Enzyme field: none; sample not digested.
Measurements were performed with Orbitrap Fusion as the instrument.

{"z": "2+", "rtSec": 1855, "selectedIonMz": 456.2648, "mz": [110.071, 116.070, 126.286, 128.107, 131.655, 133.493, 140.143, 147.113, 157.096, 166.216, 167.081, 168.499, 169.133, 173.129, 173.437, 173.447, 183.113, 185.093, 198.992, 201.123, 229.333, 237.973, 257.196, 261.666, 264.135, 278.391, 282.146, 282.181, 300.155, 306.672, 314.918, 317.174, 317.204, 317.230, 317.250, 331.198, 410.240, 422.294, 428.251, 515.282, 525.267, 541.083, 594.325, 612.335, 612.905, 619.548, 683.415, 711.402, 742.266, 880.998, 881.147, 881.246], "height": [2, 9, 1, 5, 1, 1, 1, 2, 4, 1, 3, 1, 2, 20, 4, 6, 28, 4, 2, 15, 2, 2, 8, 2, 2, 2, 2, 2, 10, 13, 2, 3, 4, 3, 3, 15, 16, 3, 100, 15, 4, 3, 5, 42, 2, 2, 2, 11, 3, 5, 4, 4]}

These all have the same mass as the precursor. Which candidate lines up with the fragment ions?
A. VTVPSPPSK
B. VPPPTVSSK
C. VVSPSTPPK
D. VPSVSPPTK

Option A: VTVPSPPSK.

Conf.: very strong
Peak assignments:
147.113 y1
331.198 y3
428.251 y4
515.282 y5
612.335 y6
306.672 y6^2
711.402 y7
201.123 b2
410.240 y4-H2O
594.325 y6-H2O
183.113 b2-H2O
282.181 b3-H2O
173.129 a2
157.096 int. PS-CO
167.081 int. PS-H2O
185.093 int. PS
264.135 int. PSP-H2O
282.146 int. PSP